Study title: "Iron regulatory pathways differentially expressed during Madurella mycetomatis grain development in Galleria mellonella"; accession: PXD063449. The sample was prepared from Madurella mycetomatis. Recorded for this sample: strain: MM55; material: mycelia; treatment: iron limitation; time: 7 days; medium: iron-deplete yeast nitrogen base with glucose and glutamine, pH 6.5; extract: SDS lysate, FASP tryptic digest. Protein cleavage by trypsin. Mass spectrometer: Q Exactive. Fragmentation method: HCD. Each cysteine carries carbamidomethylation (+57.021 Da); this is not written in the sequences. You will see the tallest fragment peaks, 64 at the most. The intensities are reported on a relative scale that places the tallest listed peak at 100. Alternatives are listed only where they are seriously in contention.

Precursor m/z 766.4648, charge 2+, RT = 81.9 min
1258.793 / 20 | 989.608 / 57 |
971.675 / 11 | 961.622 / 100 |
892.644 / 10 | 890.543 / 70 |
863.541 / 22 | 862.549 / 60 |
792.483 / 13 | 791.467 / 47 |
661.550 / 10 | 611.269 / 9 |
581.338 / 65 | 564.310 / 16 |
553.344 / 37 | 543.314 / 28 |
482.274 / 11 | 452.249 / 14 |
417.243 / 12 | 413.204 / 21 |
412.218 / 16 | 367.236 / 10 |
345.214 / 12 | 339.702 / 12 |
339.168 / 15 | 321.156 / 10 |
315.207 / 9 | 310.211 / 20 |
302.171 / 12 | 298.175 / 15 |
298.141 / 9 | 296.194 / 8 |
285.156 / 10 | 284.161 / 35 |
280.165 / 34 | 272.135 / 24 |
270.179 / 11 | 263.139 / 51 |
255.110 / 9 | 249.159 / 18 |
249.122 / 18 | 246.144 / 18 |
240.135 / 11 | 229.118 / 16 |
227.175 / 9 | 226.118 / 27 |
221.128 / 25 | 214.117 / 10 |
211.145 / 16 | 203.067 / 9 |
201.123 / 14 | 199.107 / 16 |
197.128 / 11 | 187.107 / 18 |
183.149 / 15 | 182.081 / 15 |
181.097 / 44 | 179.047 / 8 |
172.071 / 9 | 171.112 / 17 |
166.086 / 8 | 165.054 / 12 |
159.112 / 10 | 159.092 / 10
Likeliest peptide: RDPLVPLVVPTVNL
Match confidence: high
Chemical formula: C71H122N18O19; Theoretical neutral mass: 1530.9134 Da; Error: +1.1 ppm; Matched intensity: 49%; Bond coverage: 8 of 13; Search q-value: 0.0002; Protein's organism: Madurella mycetomatis; Observed mass: 1530.915 Da; Residues the ladder does not order: R1-D2, P3-L4, P6-L7, P10-T11, N13-L14
Matched peaks:
m/z 961.62: a9
m/z 890.54: b8
m/z 581.34: b5
m/z 862.55: a8
m/z 989.61: b9
m/z 791.47: b7
m/z 553.34: a5
m/z 280.17: internal VPT-H2O
m/z 543.31: y5
m/z 272.14: b2
m/z 310.21: internal PLV
m/z 246.14: y2
m/z 229.12: y2-NH3
m/z 412.22: internal PTVN
m/z 564.31: b5-NH3
m/z 298.18: internal VPT
m/z 345.21: y3
m/z 482.27: b4
m/z 255.11: b2-NH3
m/z 296.19: internal VVP